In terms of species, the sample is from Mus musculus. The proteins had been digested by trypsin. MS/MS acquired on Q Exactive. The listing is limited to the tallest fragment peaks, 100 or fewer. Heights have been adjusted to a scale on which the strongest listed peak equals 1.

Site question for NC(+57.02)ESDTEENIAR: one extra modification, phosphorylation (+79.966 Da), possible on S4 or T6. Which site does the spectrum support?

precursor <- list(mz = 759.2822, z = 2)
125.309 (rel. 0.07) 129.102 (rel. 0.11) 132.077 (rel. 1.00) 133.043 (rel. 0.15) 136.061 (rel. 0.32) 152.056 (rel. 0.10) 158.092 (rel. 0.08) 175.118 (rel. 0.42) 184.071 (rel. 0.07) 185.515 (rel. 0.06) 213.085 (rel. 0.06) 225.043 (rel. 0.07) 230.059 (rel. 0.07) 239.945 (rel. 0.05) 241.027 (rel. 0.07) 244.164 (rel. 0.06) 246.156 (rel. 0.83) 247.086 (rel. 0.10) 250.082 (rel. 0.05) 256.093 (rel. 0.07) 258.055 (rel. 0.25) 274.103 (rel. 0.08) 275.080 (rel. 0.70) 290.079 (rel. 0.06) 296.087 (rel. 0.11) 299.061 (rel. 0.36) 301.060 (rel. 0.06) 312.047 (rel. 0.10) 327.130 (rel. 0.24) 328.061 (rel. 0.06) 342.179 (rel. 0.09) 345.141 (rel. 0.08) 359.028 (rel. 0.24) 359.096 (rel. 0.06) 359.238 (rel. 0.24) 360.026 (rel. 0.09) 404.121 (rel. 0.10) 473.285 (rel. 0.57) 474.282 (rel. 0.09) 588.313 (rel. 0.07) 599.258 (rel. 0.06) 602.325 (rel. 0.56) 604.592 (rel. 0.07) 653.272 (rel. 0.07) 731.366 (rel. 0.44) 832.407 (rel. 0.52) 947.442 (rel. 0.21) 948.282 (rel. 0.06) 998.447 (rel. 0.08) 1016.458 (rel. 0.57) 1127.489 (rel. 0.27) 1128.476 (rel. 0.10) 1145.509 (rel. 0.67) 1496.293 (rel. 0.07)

S4 fits y7 at 832.407 and y8 at 947.442; the alternative, T6, fails to. NC(+57.02)ES(+79.97)DTEENIAR, with S4 as the site.

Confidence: 99%
Matched peaks:
immonium C(cam) 133.043
y1-NH3 158.092
y1 175.118
y2 246.156
a2 247.086
b2-NH3 258.055
b2 275.080
internal-C(+57.02)E 290.079
y3 359.238
b3 404.121
y4 473.285
y5 602.325
y11-H3PO4++ 653.272
y6 731.366
y7 832.407
y8 947.442
y9-H3PO4 1016.458
y10-H3PO4 1145.509